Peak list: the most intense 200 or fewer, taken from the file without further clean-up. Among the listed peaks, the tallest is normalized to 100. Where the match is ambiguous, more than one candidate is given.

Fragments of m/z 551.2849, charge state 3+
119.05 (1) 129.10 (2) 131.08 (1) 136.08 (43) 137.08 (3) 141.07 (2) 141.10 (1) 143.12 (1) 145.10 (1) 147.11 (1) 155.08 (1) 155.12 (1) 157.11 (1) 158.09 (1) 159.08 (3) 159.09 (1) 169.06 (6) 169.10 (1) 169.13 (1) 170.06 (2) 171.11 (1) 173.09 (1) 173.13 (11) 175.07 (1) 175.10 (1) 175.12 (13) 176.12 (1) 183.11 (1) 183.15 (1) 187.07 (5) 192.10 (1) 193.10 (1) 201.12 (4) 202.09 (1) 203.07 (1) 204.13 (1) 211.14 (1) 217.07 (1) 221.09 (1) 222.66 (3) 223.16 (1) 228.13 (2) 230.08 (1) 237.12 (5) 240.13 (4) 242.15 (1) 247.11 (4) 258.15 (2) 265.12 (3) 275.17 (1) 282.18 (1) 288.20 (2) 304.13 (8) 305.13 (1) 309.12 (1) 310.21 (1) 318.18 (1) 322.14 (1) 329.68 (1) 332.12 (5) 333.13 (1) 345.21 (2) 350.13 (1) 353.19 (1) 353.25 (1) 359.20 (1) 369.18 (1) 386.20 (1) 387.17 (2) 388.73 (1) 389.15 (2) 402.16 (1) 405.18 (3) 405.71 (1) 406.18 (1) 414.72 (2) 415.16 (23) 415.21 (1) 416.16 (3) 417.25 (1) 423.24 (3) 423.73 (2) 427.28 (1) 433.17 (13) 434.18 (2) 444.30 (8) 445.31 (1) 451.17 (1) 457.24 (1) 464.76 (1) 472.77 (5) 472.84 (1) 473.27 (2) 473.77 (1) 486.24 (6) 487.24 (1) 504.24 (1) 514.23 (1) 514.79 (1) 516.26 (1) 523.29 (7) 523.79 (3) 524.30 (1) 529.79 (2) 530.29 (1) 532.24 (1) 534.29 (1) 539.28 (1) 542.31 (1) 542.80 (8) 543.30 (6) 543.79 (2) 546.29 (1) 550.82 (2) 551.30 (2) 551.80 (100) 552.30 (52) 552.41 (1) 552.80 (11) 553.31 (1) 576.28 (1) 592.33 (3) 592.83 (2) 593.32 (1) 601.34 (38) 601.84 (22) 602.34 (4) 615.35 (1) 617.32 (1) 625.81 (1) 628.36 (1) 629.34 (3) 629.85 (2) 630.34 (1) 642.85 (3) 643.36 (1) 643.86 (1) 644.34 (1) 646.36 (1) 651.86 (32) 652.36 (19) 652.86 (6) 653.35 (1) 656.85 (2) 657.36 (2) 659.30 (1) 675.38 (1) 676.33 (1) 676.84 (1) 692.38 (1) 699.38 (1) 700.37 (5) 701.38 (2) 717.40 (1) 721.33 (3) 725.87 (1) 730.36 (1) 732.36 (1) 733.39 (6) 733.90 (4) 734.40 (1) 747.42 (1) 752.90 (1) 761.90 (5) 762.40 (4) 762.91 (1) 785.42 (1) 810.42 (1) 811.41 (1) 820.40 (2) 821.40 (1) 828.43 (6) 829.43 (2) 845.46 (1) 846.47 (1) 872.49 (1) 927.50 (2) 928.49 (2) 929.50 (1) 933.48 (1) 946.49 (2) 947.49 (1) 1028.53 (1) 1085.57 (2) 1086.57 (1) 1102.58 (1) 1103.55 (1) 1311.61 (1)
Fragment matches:
* 175.12 = y1
* 444.30 = y3
* 222.66 = y3++
* 646.36 = y5
* 717.40 = y6
* 359.20 = y6++
* 845.46 = y7
* 423.24 = y7++
* 472.77 = y8++
* 523.29 = y9++
* 601.34 = y11++
* 651.86 = y12++
* 733.39 = y13++
* 761.90 = y14++
* 187.07 = b2
* 350.13 = b3
* 157.11 = y1-H2O
* 158.09 = y1-NH3
* 427.28 = y3-NH3
* 542.31 = y4-NH3
* 628.36 = y5-H2O
* 629.34 = y5-NH3
* 699.38 = y6-H2O
* 700.37 = y6-NH3
* 828.43 = y7-NH3
* 414.72 = y7-NH3++
* 927.50 = y8-NH3
* 1085.57 = y10-NH3
* 542.80 = y10-H2O++
* 592.33 = y11-H2O++
* 642.85 = y12-H2O++
* 752.90 = y14-H2O++
* 169.06 = b2-H2O
* 332.12 = b3-H2O
* 433.17 = b4-H2O
* 532.24 = b5-H2O
* 730.36 = b14-H2O++
* 159.08 = a2
* 322.14 = a3
* 173.13 = int. TV-CO
* 175.07 = int. SD-CO
* 183.11 = int. TV-H2O
* 201.12 = int. TV
* 203.07 = int. SD
* 228.13 = int. VQ
* 237.12 = int. YT-CO
* 240.13 = int. TVG-H2O
* 247.11 = int. YT-H2O
* 258.15 = int. TVG
* 265.12 = int. YT
* 386.20 = int. GTVQ
* 402.16 = int. QASD
* 136.08 = imm(Y)
* 137.08 = imm(Y) isotope
* 176.12 = y1 isotope
* 223.16 = y3++ isotope
* 333.13 = b3-H2O isotope
* 434.18 = b4-H2O isotope
* 445.31 = y3 isotope
* 473.27 = y8++ isotope
* 473.77 = y8++ 2nd isotope
* 523.79 = y9++ isotope
* 524.30 = y9++ 2nd isotope
* 543.30 = y10-H2O++ isotope
* 543.79 = y10-H2O++ 2nd isotope
* 592.83 = y11-H2O++ isotope
* 601.84 = y11++ isotope
* 602.34 = y11++ 2nd isotope
* 630.34 = y5-NH3 isotope
* 643.36 = y12-H2O++ isotope
* 643.86 = y12-H2O++ 2nd isotope
* 652.36 = y12++ isotope
* 652.86 = y12++ 2nd isotope
* 701.38 = y6-NH3 isotope
* 733.90 = y13++ isotope
* 734.40 = y13++ 2nd isotope
* 762.40 = y14++ isotope
* 762.91 = y14++ 2nd isotope
* 829.43 = y7-NH3 isotope
* 846.47 = y7 isotope
* 1086.57 = y10-NH3 isotope
Top candidate: EGYTVGTVQASDLRR
Estimated confidence: 0.99
Modified residues: none; Molecular formula: C69H114N22O25; Precursor error: +0.2 ppm; Matched intensity: 56%; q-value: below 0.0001; Source protein: Enzyme putative FAD/NAD(P)-binding domain (FRAAL4528, Q0RH63); Location: 274-288; Observed mass: 1650.833 Da

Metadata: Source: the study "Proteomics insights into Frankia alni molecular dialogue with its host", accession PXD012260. Sample origin: Frankia alni ACN14a. Sample details: strain: ACN14a. The proteins were cleaved with trypsin. Acquisition instrument: Q Exactive.